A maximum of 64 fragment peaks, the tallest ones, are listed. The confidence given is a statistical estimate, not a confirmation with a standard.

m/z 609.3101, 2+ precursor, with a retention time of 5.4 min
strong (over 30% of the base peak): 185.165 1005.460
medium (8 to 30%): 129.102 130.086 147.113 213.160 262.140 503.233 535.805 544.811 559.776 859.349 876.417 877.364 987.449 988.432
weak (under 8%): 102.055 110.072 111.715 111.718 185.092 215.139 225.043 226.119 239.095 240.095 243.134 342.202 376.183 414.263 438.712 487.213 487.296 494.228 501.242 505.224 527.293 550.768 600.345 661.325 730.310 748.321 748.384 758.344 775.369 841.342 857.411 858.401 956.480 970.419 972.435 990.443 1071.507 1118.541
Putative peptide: VIETNRENDK - almost certain
Modified residues: none
Elemental formula: C49H84N16O20
Theoretical neutral mass: 1216.6048 Da
Mass error: +0.7 ppm
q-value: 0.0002
Protein match: Desmoplakin (Dsp, E9Q557)
Residues: 666-675
Peaks accounted for: 147.113 -> y1; 262.140 -> y2; 376.183 -> y3; 505.224 -> y4; 661.325 -> y5; 775.369 -> y6; 876.417 -> y7; 438.712 -> y7²⁺; 1005.460 -> y8; 503.233 -> y8²⁺; 1118.541 -> y9; 559.776 -> y9²⁺; 213.160 -> b2; 342.202 -> b3; 956.480 -> b8; 1071.507 -> b9; 129.102 -> y1-H2O; 130.086 -> y1-NH3; 487.213 -> y4-H2O; 758.344 -> y6-NH3; 858.401 -> y7-H2O; 987.449 -> y8-H2O; 988.432 -> y8-NH3; 494.228 -> y8-H2O²⁺; 550.768 -> y9-H2O²⁺; 185.165 -> a2; 215.139 -> int(IE-CO); 243.134 -> int(IE); 501.242 -> int(ETNR); 102.055 -> immonium E

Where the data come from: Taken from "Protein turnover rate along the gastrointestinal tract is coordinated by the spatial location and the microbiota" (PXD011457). Sample source (organism): Mus musculus. Proteolytic enzyme: trypsin. Fragmentation mode: HCD.